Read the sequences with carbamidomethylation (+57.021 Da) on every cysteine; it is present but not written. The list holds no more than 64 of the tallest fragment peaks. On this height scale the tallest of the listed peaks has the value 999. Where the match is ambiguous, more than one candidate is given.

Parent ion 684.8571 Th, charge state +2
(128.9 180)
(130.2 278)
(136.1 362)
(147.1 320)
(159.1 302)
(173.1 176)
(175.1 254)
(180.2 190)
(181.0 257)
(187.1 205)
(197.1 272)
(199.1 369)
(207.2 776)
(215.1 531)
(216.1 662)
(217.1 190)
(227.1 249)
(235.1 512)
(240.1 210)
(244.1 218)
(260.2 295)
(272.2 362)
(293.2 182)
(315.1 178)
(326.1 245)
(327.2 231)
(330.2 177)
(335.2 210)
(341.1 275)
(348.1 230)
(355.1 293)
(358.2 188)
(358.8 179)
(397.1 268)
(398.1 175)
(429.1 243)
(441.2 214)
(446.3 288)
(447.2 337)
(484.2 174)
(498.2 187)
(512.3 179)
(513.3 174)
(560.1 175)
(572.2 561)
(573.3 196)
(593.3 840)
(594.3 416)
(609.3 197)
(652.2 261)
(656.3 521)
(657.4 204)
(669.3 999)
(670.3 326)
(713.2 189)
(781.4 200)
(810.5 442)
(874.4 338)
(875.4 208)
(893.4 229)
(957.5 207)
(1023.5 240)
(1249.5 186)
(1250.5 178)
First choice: SFLM(ox)AM(ox)PIWLK
Estimated confidence: 99%
Calculated monoisotopic mass: 1367.6982 Da | Mass error: +1.1 ppm | Bonds covered: 8 of 10 | From protein: Carbamoyltransferase (Tery_1703, Q114V6) | Location: 90-100 | Organism: Trichodesmium erythraeum | Observed mass: 1367.700 Da | Order taken from the database: S1-F2, A5-M6
Annotated peaks:
y(1)	147.1
imm W	159.1
a(2)	207.2
b(2)	235.1
y(2)	260.2
b(3)-H2O	330.2
b(3)	348.1
y(3)	446.3
y(5)	656.3
y(5) 13C	657.4
b(6)	713.2
b(7)	810.5
y(7)	874.4
y(7) 13C	875.4

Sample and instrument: In terms of species, the sample is from Trichodesmium erythraeum IMS101. Conditions of this sample: strain: IMS101. Protein digestion was performed with trypsin. Instrument of acquisition: Orbitrap Fusion. Fragment tolerance: 0.5 m/z.